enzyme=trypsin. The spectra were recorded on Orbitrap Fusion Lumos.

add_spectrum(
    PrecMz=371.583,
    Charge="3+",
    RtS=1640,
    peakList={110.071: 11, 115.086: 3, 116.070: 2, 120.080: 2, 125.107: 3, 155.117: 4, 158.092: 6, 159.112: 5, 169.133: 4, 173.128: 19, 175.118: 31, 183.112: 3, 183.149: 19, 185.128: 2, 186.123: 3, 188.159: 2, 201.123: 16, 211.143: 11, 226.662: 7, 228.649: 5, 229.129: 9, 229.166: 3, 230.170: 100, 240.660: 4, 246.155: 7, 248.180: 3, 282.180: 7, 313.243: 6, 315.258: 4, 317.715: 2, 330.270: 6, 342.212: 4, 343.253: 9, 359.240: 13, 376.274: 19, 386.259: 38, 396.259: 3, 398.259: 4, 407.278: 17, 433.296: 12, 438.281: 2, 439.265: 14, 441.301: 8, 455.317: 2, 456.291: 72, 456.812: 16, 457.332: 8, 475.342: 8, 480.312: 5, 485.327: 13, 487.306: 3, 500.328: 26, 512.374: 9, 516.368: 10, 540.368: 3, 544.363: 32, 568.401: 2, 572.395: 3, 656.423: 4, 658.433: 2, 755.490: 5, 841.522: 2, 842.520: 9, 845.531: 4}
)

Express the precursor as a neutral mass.
1111.727 Da, from (m/z − 1.00728) × 3.

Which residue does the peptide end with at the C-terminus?
Arginine (R)

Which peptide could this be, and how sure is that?
LSVK(tmt)PLAR
Posterior probability: 0.99

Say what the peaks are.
{"y1-17": 158.092, "a2": 173.128, "y1": 175.118, "b2-18": 183.112, "b2": 201.123, "y4^2+": 228.649, "y2-17": 229.129, "intact tag": 230.170, "y2": 246.155, "b3-18": 282.180, "y3-17": 342.212, "y3": 359.240, "y5^2+": 407.278, "y4-18": 438.281, "y4-17": 439.265, "y4": 456.291, "y6^2+": 456.812, "y7^2+": 500.328, "internal SVK(tmt)": 544.363, "internal K(tmt)PL": 568.401}

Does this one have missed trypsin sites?
No.

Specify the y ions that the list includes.
y1, y2, y3, y4, y5, y6 and y7.